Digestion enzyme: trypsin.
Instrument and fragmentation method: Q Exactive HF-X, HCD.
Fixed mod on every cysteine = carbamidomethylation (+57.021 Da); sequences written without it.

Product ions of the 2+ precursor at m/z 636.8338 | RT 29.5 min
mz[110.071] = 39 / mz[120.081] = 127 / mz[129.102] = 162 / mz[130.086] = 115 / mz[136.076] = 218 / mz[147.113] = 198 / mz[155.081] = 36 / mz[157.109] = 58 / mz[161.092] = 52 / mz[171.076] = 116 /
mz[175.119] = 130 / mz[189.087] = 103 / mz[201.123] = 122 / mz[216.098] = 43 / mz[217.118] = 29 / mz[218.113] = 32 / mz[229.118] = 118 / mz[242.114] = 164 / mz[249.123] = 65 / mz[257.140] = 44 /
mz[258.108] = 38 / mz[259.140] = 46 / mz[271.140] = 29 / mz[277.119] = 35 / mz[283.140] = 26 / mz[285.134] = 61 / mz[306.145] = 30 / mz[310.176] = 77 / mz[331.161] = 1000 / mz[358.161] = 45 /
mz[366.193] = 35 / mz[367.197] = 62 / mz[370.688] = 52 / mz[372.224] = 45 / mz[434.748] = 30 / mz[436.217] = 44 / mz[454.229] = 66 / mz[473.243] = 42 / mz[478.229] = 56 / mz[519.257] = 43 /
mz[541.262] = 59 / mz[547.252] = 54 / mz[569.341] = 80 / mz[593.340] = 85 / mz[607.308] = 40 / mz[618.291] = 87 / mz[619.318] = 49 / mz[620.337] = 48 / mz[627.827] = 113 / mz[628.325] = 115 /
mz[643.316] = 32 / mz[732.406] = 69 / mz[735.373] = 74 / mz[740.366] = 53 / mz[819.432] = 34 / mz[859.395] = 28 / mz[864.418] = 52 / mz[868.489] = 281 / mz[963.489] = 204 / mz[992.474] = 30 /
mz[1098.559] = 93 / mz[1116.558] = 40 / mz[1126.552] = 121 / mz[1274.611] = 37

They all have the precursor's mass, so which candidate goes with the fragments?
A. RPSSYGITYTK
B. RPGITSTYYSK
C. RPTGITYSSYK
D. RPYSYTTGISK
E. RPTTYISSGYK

It's E: RPTTYISSGYK.

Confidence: very high
Marked peaks:
136.076: immonium Y
963.489: b9
147.113: y1
129.102: y1-H2O
1126.552: b10
130.086: y1-NH3
628.325: precursor-NH3++
627.827: precursor-H2O++
1098.559: a10
310.176: y2
732.406: b6
454.229: y4
367.197: y3
541.262: y5
619.318: b5
436.217: y4-H2O
473.243: b9-H2O++
1116.558: y10
819.432: b7